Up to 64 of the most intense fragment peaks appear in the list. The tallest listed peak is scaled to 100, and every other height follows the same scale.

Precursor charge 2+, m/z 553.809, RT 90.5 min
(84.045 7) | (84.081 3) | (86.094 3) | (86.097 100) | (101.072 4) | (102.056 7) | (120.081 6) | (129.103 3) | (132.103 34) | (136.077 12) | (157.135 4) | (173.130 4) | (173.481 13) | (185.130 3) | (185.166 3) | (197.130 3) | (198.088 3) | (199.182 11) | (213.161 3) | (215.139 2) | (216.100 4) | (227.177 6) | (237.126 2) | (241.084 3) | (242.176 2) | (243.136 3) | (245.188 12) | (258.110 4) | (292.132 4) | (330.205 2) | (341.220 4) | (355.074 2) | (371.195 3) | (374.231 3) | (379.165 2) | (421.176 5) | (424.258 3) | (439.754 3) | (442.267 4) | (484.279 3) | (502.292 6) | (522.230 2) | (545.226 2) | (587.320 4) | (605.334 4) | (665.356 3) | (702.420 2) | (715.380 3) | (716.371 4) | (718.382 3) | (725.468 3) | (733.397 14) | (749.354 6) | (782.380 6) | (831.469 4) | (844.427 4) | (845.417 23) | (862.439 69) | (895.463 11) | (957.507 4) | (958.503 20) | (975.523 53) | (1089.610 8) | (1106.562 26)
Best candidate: LLNTYQELL
Certainty: 0.99
Modifications: none; Chemical formula: C51H83N11O16; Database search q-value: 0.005; From protein: Neurolysin, mitochondrial (NLN, Q9BYT8); Taxon: Homo sapiens; Measured neutral mass: 1105.603 Da; Stretches of unproven order: none
Peak labels:
mz,ion
84.05,Imm-E-H2O
86.10,Imm-L/I
101.07,Imm-Q
102.06,Imm-E
132.10,y1
136.08,Imm-Y
198.09,int. NT-H2O
199.18,a2
215.14,int. EL-CO
216.10,int. NT
227.18,b2
243.14,int. EL
245.19,y2
258.11,int. QE
292.13,int. YQ
341.22,b3
371.20,int. QEL
374.23,y3
379.17,int. NTY
421.18,int. YQE
424.26,b4-H2O
442.27,b4
484.28,y4-H2O
502.29,y4
587.32,b5-H2O
605.33,b5
665.36,y5
715.38,b6-H2O
716.37,b6-NH3
733.40,b6
844.43,b7-H2O
845.42,b7-NH3
862.44,b7
957.51,b8-H2O
958.50,b8-NH3
975.52,b8

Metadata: Biological source: Homo sapiens. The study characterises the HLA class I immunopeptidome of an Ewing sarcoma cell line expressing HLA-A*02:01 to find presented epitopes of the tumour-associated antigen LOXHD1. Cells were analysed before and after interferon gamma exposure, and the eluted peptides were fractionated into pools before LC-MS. Experimental condition: run type: fraction series; strain: SK-N-MC expressing HLA-A*02:01; material: cells; health: Ewing sarcoma; treatment: untreated; extract: HLA class I peptides (bb7.2 immunoprecipitation); fraction: 8. The analysis was done without digesting the sample with a protease. Mass spectrometer used: Orbitrap Fusion.